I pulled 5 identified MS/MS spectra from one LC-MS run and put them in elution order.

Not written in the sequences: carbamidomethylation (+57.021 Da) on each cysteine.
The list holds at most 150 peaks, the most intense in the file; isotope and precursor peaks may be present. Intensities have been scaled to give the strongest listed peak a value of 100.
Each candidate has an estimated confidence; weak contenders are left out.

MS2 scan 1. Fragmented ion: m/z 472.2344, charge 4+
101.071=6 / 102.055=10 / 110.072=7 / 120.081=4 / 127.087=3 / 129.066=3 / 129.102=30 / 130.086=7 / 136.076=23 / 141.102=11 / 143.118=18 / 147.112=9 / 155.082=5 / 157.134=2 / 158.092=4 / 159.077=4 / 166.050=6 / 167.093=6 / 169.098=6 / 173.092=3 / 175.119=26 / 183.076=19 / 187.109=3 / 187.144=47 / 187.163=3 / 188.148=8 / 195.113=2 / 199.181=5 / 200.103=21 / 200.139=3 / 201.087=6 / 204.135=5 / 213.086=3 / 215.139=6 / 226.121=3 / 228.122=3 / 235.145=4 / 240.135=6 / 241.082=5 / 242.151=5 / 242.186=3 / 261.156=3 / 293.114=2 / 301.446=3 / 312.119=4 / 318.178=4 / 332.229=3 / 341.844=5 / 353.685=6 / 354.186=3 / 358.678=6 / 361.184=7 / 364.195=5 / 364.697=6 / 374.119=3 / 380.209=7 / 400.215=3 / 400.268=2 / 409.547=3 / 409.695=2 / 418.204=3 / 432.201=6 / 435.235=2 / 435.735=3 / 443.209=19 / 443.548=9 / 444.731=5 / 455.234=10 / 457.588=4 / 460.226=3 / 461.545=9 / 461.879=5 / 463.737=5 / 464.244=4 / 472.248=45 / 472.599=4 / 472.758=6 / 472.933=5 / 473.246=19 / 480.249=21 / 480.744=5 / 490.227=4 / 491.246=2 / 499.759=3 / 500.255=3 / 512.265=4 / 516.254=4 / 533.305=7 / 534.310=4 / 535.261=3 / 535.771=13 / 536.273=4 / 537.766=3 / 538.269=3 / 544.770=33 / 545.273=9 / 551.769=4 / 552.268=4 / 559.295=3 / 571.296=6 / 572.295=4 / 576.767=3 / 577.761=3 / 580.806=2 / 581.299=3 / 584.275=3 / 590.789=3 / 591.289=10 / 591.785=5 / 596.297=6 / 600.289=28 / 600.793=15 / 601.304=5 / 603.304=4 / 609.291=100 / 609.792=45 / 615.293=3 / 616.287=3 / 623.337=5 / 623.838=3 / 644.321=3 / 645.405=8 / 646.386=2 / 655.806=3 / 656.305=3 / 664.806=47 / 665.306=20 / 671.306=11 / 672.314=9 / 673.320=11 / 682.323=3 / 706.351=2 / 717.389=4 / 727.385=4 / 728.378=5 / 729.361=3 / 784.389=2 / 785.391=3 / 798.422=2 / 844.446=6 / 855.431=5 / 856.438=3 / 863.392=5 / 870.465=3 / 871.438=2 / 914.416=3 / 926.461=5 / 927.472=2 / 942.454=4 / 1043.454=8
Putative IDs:
1. GGGRDKYEPAAISEHGNK (99%)
Mods: none | Order not fixed by the main ion series: G3-K6, Y7-E8
Labelled peaks: imm(E) 102.055; imm(H) 110.072; y1-18 129.102; y1-17 130.086; imm(Y) 136.076; y1 147.112; y4^2 228.122; y2 261.156; y3 318.178; y10^3 341.844; b7-18^2 358.678; b8^2 432.201; y4 455.234; y9^2 463.737; y10^2 512.265; b10^2 516.254; b11^2 551.769; b11^2 isotope 552.268; b6 571.296; b6 isotope 572.295; y5 584.275; y16^3 591.289; y6 671.306; y6 isotope 672.314; y7 784.389; y8 855.431; y8 isotope 856.438; b8 863.392; y9 926.461; y9 isotope 927.472; b9-18 942.454

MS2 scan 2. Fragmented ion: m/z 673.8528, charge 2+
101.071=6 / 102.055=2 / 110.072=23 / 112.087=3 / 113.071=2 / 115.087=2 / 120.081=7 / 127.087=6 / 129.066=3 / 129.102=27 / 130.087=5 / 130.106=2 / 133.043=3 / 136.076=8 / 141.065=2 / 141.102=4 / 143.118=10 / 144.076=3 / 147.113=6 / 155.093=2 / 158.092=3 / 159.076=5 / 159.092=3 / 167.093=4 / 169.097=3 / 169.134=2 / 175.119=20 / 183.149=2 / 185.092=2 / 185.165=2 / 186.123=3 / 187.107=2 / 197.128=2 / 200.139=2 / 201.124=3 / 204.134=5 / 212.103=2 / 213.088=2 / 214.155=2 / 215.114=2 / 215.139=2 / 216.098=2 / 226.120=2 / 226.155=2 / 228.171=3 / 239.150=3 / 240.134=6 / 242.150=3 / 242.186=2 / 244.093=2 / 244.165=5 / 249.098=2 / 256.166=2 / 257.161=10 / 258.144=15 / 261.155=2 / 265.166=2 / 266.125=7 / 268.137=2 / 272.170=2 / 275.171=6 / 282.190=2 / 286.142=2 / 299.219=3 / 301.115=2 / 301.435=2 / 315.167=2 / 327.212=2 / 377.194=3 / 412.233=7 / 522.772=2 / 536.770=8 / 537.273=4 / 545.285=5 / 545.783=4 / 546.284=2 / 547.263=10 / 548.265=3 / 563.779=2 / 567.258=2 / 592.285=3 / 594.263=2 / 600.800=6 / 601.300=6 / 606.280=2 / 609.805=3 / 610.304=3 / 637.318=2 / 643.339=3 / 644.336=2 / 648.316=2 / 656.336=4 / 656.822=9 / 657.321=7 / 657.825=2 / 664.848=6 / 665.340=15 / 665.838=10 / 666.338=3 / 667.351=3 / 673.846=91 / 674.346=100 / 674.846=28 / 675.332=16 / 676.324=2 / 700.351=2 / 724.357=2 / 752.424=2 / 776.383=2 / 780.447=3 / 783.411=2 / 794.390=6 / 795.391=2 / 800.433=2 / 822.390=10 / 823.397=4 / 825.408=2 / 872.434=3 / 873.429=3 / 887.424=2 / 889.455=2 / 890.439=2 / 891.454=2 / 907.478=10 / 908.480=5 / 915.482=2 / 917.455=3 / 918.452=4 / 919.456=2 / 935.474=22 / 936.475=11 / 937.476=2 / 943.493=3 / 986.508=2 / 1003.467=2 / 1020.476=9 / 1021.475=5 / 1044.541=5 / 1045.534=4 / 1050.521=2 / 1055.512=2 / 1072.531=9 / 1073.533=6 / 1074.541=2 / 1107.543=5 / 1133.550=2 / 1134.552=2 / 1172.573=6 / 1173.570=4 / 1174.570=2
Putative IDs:
1. QRFDQFLHQK (99%)
Mods: none | Order not fixed by the main ion series: Q1-D4, Q5-F6
Labelled peaks: a1 101.071; imm(H) 110.072; imm(R-17) 112.087; imm(F) 120.081; y1-18 129.102; y1-17 130.087; y1-18 isotope 130.106; y1 147.113; y2-18 257.161; y2-17 258.144; y2 275.171; y3 412.233; y8-18^2 522.772; b8^2 536.770; b8^2 isotope 537.273; b4 547.263; b4 isotope 548.265; b9-17^2 592.285; b9^2 600.800; b9^2 isotope 601.300; p-18^2 664.848; p-17^2 665.340; p-17^2 isotope 665.838; p-17^2 2nd isotope 666.338; y6-17 783.411; a6 794.390; a6 isotope 795.391; b6 822.390; b6 isotope 823.397; a7 907.478; a7 isotope 908.480; b7-18 917.455; b7-17 918.452; b7-17 isotope 919.456; b7 935.474; b7 isotope 936.475; b7 2nd isotope 937.476; a8 1044.541; b8-17 1055.512; b8 1072.531; b8 isotope 1073.533; b8 2nd isotope 1074.541

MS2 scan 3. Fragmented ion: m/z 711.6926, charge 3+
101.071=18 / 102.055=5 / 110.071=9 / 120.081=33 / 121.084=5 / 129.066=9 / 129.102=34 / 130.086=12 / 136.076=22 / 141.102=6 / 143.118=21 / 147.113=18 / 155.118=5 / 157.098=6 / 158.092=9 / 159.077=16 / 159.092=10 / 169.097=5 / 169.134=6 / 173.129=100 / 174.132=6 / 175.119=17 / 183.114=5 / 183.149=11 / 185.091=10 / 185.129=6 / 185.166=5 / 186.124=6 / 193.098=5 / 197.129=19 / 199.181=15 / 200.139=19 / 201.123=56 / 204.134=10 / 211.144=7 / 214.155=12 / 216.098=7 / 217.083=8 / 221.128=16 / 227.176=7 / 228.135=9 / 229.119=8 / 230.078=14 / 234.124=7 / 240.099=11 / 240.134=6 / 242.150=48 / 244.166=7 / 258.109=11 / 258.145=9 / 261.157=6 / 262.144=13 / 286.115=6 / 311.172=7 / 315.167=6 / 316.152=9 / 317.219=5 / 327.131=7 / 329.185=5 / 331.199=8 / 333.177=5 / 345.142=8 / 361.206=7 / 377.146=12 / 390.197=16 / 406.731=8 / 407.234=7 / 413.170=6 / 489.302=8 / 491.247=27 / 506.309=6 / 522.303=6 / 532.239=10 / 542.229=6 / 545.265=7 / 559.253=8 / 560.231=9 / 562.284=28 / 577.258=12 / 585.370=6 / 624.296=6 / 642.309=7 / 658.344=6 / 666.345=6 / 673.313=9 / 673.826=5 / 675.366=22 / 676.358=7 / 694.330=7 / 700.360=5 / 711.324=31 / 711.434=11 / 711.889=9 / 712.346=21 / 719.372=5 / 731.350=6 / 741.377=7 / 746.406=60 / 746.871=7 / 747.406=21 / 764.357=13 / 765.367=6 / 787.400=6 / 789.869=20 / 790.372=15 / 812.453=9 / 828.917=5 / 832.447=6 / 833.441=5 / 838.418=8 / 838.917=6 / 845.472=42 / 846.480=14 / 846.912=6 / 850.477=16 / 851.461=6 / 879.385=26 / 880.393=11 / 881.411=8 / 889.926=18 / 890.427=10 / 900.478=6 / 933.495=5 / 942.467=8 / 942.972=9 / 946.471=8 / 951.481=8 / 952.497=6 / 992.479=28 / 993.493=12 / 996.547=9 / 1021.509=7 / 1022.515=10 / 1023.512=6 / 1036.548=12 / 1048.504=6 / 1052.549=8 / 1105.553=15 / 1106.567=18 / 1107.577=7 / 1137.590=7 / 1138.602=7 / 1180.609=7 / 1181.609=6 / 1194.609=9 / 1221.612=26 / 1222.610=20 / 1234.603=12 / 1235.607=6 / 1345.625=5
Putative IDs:
1. GALLSLSEQELLDCDKVDK (99%)
Mods: only the fixed ones | Order not fixed by the main ion series: G1-A2, S5-L6, S7-Q9, C14-D15, V17-D18
Labelled peaks: a2 101.071; imm(E) 102.055; b2 129.066; y1-18 129.102; y1-17 130.086; y1 147.113; a3 214.155; b3 242.150; int. SEQ-18 327.131; int. SEQ 345.142; y3 361.206; y4 489.302; y11-17^2 673.313; y6 764.357; y13^2 789.869; y13^2 isotope 790.372; y7 879.385; y7 isotope 880.393; y15-17^2 881.411; y15^2 889.926; y15^2 isotope 890.427; y16^2 946.471; y8 992.479; y9 1105.553; y10 1234.603; y10 isotope 1235.607; y11-17 1345.625

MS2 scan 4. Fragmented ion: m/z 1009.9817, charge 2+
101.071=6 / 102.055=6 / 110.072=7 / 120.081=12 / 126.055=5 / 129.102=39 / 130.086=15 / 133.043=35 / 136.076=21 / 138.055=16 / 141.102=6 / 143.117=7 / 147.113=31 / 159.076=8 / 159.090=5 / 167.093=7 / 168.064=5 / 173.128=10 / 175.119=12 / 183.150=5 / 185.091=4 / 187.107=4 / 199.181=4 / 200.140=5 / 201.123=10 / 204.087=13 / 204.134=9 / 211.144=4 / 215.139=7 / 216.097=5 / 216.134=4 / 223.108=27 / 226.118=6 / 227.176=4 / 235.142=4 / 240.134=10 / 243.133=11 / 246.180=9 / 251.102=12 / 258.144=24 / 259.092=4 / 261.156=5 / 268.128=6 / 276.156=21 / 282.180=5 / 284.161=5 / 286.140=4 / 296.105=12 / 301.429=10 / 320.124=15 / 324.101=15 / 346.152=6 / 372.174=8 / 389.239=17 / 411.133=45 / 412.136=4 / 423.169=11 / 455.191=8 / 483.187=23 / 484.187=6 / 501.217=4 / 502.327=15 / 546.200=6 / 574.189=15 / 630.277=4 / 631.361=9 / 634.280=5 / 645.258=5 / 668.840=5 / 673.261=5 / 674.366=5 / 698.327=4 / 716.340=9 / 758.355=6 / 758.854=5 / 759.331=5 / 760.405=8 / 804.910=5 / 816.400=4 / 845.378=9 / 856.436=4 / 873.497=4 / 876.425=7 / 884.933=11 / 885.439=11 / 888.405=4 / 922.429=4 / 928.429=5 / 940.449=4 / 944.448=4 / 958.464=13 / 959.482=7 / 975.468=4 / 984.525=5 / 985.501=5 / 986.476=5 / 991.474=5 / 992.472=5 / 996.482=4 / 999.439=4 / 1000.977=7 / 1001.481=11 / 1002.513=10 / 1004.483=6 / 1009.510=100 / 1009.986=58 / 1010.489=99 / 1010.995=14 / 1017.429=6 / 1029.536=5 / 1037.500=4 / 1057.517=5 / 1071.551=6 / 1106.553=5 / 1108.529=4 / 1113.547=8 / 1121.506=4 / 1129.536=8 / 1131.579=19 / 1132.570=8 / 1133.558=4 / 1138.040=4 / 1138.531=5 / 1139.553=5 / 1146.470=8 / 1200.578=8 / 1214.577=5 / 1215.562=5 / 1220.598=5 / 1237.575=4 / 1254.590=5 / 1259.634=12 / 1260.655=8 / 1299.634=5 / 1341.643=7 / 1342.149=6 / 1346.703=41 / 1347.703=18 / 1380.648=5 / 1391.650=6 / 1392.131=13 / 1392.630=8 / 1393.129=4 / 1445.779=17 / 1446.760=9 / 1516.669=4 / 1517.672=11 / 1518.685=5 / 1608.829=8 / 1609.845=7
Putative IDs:
1. SYCYVSKEELEELLEK (99%)
Mods: only the fixed ones | Order not fixed by the main ion series: S1-Y2, S6-K7
Labelled peaks: imm(E) 102.055; y1-18 129.102; y1-17 130.086; imm(C(cam)) 133.043; imm(Y) 136.076; y1 147.113; int. VS 187.107; int. LL-28 199.181; int. EL-28 215.139; int. SK 216.134; a2 223.108; int. LL 227.176; int. EL 243.133; b2 251.102; y2-18 258.144; int. EE 259.092; y2 276.156; int. YC-28 296.105; int. YC 324.101; int. EEL 372.174; y3 389.239; b3 411.133; b3 isotope 412.136; int. CYV 423.169; int. EELE 501.217; y4 502.327; a4 546.200; b4 574.189; b10^2 630.277; y5 631.361; b5 673.261; b12^2 759.331; y6 760.405; y13^2 804.910; y7 873.497; y14-17^2 876.425; y14^2 884.933; y14^2 isotope 885.439; b7 888.405; b15-17^2 928.429; y8-18 984.525; y8-17 985.501; b8-18 999.439; p-18^2 1000.977; p-17^2 1001.481; p^2 1009.986; p^2 isotope 1010.489; p^2 2nd isotope 1010.995; b8 1017.429; y9-18 1113.547; y9 1131.579; b9 1146.470; y11 1346.703; y11 isotope 1347.703; y12 1445.779; b12 1517.672; b12 isotope 1518.685; y13 1608.829; y13 isotope 1609.845

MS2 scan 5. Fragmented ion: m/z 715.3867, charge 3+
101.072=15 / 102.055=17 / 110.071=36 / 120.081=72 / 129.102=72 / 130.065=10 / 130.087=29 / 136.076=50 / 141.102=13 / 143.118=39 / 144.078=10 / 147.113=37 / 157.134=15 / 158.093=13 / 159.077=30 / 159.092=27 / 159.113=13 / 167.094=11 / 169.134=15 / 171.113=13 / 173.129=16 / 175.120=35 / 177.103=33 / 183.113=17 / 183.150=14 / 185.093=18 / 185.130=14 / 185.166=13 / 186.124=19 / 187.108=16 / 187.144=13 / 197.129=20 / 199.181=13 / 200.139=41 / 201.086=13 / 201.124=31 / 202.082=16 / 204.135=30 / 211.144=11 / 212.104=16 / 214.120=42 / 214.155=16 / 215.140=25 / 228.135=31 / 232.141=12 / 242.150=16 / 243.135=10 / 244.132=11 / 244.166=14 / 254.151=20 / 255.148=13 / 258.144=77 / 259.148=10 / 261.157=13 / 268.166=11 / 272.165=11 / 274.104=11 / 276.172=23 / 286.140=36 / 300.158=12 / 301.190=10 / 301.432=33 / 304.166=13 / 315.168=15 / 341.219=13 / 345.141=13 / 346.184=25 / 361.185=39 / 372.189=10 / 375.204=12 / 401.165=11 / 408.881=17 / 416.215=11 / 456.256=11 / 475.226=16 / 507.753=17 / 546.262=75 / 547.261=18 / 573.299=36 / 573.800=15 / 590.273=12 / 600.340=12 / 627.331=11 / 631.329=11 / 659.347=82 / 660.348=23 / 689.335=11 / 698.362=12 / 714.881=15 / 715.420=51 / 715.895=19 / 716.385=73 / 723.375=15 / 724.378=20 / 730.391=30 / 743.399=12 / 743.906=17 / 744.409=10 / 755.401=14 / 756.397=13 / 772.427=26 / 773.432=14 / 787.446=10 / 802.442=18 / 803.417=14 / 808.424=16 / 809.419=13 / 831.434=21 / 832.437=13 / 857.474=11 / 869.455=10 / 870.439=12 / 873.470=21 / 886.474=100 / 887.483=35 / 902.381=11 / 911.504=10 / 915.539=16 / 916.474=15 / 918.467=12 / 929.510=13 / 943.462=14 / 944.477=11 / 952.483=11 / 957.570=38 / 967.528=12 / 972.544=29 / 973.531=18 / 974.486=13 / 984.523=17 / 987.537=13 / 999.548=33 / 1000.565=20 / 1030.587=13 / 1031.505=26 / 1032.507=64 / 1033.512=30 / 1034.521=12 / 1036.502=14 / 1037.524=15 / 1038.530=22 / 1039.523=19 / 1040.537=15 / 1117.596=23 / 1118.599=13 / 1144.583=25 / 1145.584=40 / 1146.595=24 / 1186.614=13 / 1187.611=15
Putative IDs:
1. ERFSPLTSNLINLLAENGR (99%)
Mods: none | Order not fixed by the main ion series: E1-L6
Labelled peaks: a1 102.055; imm(F) 120.081; y1-17 158.093; y1 175.120; y2 232.141; int. SNL 315.168; int. NLI 341.219; y3 346.184; b7^2 416.215; y4 475.226; b9-18^2 507.753; y5 546.262; y5 isotope 547.261; b10^2 573.299; b10^2 isotope 573.800; y6 659.347; y6 isotope 660.348; b6 730.391; b13^2 743.399; b13^2 isotope 743.906; b13^2 2nd isotope 744.409; y7-17 755.401; y7 772.427; y7 isotope 773.432; b7 831.434; b7 isotope 832.437; y8-17 869.455; y8 886.474; y8 isotope 887.483; b8 918.467; y9 999.548; b9 1032.507; b9 isotope 1033.512; b9 2nd isotope 1034.521; a10 1117.596; a10 isotope 1118.599; b10 1145.584; b10 isotope 1146.595

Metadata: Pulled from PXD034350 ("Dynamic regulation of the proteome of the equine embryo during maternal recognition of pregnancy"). Sample source (organism): Equus caballus. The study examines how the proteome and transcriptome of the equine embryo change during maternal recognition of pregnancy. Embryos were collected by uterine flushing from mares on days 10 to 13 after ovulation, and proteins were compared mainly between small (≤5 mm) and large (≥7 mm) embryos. The digest was prepared with trypsin. Instrument: Q Exactive HF (fragmentation by HCD).